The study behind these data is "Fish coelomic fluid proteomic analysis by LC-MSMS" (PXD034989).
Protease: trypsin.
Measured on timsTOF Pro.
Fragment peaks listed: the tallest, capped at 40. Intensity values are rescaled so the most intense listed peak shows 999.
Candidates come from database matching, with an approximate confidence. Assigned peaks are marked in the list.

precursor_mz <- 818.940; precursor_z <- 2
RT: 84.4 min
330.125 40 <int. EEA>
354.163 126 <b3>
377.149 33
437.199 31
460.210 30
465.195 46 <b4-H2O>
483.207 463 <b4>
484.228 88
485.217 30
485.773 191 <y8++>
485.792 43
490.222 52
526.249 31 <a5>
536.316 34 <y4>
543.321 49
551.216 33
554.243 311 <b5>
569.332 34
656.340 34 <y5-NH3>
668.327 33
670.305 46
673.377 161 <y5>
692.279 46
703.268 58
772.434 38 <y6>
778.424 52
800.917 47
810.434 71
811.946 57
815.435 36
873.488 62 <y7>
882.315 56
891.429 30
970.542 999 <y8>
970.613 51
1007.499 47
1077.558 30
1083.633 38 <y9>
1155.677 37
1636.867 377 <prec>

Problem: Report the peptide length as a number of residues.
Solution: 14 residues.

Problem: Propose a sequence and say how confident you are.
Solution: (pyro)-QLEEAIPTVHLFTR - confident

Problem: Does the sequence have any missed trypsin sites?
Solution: No missed sites.

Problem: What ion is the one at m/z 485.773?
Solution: The peak at m/z 485.773 is the ion y8++, which here means the last 8 residues (PTVHLFTR), charge 2+.

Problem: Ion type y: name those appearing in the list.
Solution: y4, y5, y6, y7, y8 and y9.

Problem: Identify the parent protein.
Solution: Ig-like domain-containing protein (A0A8D0A6N3, Sander lucioperca), residues 201 to 214; it is shared, with other genes numbering 7.